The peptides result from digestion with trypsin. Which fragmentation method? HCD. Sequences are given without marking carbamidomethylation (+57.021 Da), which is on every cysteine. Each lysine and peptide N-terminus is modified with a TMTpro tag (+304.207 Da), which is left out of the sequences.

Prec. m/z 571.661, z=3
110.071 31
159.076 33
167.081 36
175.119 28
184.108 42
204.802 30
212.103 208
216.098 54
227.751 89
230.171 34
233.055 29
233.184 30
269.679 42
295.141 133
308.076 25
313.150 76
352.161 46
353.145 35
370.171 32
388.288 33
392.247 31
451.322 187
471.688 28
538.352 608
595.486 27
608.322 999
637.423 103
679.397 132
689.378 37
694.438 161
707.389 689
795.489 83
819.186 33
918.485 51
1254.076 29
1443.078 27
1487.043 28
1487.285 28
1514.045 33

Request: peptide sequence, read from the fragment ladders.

The precursor sits at m/z 571.661 with charge 3+, so the neutral mass is 1711.961 Da.

Take water plus a proton (19.018) as the start and read the y series from the C-terminus:
y1 451.322: +432.304 = K(+304.21)
y2 538.352: +87.030 = S
y3 637.423: +99.071 = V
y4 694.438: +57.015 = G
y5 795.489: +101.051 = T
Step from the last y ion to MH+: 917.48 = an unresolved gap

b-ion ladder, read starting at the N-terminus, from a single proton (1.007):
b1 392.247: +391.240 = S with the terminal +304.21
b3 608.322: +216.075 = a gap that may be D + T, or E + S (this step gives no order)
b4 707.389: +99.067 = V
b6 918.485: +211.096 = a gap that may be N + P (this step gives no order)

Putting the steps together: S{216.075}V{211.096}TGVSK. This is not a full sequence.

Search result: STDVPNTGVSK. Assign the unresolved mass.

216.075 = TD (calculated 216.075)
211.096 = PN (calculated 211.096)
Total: 1711.960 Da calculated, 1711.961 Da from the precursor.

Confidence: 0.99
Peak assignments: y1 = 451.322, y2 = 538.352, y2(2+) = 269.679, y3 = 637.423, y4 = 694.438, y5 = 795.489, b1 = 392.247, b3 = 608.322, b4 = 707.389, b6 = 918.485, b4-H2O = 689.378, a4 = 679.397, int. TG = 159.076, int. PN-CO = 184.108, int. PN = 212.103, int. NT = 216.098, int. PNT-H2O = 295.141, int. PNT = 313.150, int. PNTG = 370.171